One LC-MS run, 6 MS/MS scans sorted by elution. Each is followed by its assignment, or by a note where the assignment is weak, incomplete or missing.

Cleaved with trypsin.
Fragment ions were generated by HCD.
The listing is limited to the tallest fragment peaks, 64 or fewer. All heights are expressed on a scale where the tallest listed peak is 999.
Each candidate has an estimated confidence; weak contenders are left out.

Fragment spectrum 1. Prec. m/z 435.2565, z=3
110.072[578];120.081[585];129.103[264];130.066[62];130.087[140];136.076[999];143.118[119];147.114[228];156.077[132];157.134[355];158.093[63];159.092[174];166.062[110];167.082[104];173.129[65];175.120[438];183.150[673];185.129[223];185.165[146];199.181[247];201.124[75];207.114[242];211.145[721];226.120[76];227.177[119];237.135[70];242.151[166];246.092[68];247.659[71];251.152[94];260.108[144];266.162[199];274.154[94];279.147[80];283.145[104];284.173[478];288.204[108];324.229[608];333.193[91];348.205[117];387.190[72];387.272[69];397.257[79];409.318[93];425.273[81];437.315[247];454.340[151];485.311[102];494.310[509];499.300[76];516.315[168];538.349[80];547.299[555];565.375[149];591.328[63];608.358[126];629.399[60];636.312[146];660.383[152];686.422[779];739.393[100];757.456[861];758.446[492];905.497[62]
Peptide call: PLLLQMNPIHK
Est. probability: 99%
Intensity explained: 37%
Residues the ladder does not order: P1-L2
Annotated peaks:
211.145: b(2)
183.150: a(2)
324.229: b(3)
110.072: imm H
494.310: y(4)
284.173: y(2)
129.103: y(1)-H2O
437.315: b(4)
147.114: y(1)
266.162: y(2)-H2O
565.375: b(5)
130.087: y(1)-NH3
608.358: y(5)
348.205: PIH internal
739.393: y(6)
409.318: a(4)
397.257: y(3)
247.659: y(4)++
591.328: y(5)-NH3

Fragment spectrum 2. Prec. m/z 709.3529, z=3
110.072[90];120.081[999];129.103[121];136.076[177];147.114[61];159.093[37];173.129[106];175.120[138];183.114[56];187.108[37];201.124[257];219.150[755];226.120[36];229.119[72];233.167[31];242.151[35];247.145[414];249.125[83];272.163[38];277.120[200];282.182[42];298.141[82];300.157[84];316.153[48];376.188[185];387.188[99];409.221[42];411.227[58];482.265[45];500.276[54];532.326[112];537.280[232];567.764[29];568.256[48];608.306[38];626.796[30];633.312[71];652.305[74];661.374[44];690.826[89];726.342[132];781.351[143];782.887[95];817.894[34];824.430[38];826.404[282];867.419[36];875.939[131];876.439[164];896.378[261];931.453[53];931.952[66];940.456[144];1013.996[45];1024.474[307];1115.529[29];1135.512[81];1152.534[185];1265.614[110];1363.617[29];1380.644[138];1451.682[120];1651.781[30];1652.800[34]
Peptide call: VFEVSLADLQKDEDQSFR
Est. probability: 90%
Intensity explained: 86%
Residues the ladder does not order: S16-F17
Annotated peaks:
120.081: imm F
219.150: a(2)
247.145: b(2)
1024.474: y(8)
826.404: y(14)++
896.378: y(7)
201.124: SL internal
537.280: y(4)
277.120: FE internal
1152.534: y(9)
376.188: b(3)
876.439: y(15)++ M+1
940.456: y(16)++
781.351: y(6)
175.120: y(1)
1380.644: y(11)
726.342: y(12)++
875.939: y(15)++
1451.682: y(12)
1265.614: y(10)
173.129: SL-CO internal
387.188: SLAD internal
782.887: y(13)++
690.826: y(11)++
300.157: LAD internal
249.125: FE-CO internal
298.141: EVS-H2O internal
1135.512: y(9)-NH3
652.305: y(5)
229.119: EV internal
633.312: y(10)++
931.952: y(16)-NH3++
183.114: SL-H2O internal
931.453: y(16)-H2O++
316.153: EVS internal
568.256: y(9)-NH3++
1013.996: y(17)++
409.221: y(3)
272.163: SLA internal
187.108: VS internal
867.419: y(15)-NH3++
242.151: LQ internal
817.894: y(14)-NH3++
567.764: y(9)-H2O++
1363.617: y(11)-NH3

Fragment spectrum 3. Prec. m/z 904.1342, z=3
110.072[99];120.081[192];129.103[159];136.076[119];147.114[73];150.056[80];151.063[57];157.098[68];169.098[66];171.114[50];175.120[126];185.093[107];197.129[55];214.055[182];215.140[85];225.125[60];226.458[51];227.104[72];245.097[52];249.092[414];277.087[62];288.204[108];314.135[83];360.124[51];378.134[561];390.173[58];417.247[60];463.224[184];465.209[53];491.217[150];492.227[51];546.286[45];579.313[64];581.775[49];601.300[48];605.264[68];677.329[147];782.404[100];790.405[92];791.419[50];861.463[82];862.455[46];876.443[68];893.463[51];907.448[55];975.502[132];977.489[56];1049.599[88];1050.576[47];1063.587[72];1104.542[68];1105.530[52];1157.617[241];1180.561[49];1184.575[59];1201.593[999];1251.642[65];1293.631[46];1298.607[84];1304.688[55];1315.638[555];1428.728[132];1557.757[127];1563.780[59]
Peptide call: RLYQM[Oxidation]QAN[Deamidated]GTLLFPAINVNDSVTK
Est. probability: 85%
Intensity explained: 15%
Residues the ladder does not order: R1-A7, N8-L11, P14-I16, N17-T23
Annotated peaks:
1157.617: y(11)
120.081: imm F
129.103: y(1)-H2O
136.076: imm Y
147.114: y(1)
876.443: y(8)
579.313: y(11)++
1304.688: y(12)
907.448: b(7)
581.775: b(10)-H2O++
1293.631: b(11)

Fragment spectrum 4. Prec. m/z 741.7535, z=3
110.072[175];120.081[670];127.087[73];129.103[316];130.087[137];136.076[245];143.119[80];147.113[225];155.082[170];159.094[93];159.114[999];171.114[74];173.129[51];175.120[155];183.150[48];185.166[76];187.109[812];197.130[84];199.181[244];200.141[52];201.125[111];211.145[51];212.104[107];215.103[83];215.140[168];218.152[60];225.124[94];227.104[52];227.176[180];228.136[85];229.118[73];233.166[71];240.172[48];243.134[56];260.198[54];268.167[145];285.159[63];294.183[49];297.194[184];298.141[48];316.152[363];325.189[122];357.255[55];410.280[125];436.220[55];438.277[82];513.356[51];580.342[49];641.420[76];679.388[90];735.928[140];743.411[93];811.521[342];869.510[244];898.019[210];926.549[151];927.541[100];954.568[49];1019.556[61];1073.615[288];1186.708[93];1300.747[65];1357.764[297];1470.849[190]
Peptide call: SVELGPGILGNIFDGIQRPLK
Est. probability: 99%
Intensity explained: 81%
Residues the ladder does not order: S1-V2, P6-I8, G15-I16
Annotated peaks:
159.114: a(2)
187.109: b(2)
120.081: imm F
316.152: b(3)
811.521: y(7)
129.103: y(1)-H2O
1357.764: y(12)
1073.615: y(9)
869.510: y(16)++
199.181: IL-CO internal
147.113: y(1)
898.019: y(17)++
1470.849: y(13)
227.176: IL internal
155.082: GP internal
215.140: EL-CO internal
926.549: y(8)
268.167: LGP internal
735.928: y(13)++
130.087: y(1)-NH3
325.189: LGPG internal
201.125: VE-CO internal
212.104: GPG internal
225.124: EL-H2O internal
1186.708: y(10)
679.388: y(12)++
228.136: NI internal
438.277: PGILG internal
143.119: LG-CO internal
641.420: y(5)
171.114: LG internal
127.087: GP-CO internal
229.118: VE internal
1300.747: y(11)
285.159: LGN internal
1019.556: b(11)-H2O
243.134: EL internal
357.255: y(3)
260.198: y(2)
200.141: NI-CO internal
513.356: y(4)
211.145: PL internal
954.568: y(18)++
183.150: PL-CO internal
298.141: b(3)-H2O

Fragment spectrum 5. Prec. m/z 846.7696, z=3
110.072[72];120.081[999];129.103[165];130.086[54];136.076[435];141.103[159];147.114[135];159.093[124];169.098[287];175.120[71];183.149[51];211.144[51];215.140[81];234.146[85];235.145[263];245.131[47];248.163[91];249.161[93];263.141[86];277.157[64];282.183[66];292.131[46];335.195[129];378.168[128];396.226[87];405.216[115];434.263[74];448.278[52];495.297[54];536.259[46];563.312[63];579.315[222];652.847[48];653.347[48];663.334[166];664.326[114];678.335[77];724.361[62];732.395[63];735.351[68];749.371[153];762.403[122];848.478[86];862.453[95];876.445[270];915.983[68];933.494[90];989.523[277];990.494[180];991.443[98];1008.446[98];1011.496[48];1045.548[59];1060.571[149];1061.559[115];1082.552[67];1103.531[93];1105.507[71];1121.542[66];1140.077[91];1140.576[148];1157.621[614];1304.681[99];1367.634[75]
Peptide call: LYQMQAN[Deamidated]GTLLFPAINVNDSVTK
Est. probability: 95%
Intensity explained: 68%
Residues the ladder does not order: L1-Y2, N7-T9, N18-D19, S20-V21
Annotated peaks:
120.081: imm F
1157.621: y(11)
136.076: imm Y
169.098: PA internal
989.523: y(9)
876.445: y(8)
579.315: y(11)++
663.334: y(6)
129.103: y(1)-H2O
141.103: PA-CO internal
1060.571: y(10)
1140.576: y(11)-NH3
147.114: y(1)
762.403: y(7)
405.216: b(3)
664.326: b(5)
1304.681: y(12)
1008.446: b(9)
249.161: a(2)
1103.531: b(10)-H2O
248.163: y(2)
396.226: PAIN internal
215.140: TL internal
434.263: y(4)
735.351: b(6)
282.183: PAI internal
1121.542: b(10)
277.157: b(2)
130.086: y(1)-NH3
495.297: PAINV internal
653.347: y(12)++ M+1
652.847: y(12)++
245.131: FP internal
292.131: YQ internal
536.259: b(4)

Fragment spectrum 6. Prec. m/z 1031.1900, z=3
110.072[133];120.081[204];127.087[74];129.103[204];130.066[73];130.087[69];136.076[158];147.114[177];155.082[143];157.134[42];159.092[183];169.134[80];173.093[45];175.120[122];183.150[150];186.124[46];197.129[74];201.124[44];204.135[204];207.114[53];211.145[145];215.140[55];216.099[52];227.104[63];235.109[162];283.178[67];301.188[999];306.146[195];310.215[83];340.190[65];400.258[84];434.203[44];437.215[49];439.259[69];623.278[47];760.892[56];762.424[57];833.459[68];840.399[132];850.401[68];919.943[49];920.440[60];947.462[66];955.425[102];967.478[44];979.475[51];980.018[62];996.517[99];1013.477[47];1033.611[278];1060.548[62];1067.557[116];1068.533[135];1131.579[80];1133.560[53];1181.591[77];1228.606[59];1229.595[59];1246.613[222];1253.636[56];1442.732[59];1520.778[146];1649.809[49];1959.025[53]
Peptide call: YAAISQDN[Deamidated]GLVPIVEPEILLDGEHNIDR
Est. probability: 80%
Annotated peaks:
306.146: b(3)
235.109: b(2)
136.076: imm Y
1520.778: y(13)
110.072: imm H
840.399: y(7)
175.120: y(1)
955.425: y(8)
310.215: LVP internal
1181.591: y(10)
439.259: PIVE internal
340.190: PEI internal
980.018: y(17)++
760.892: y(13)++
207.114: a(2)
1959.025: y(17)
1133.560: b(11)
1649.809: y(14)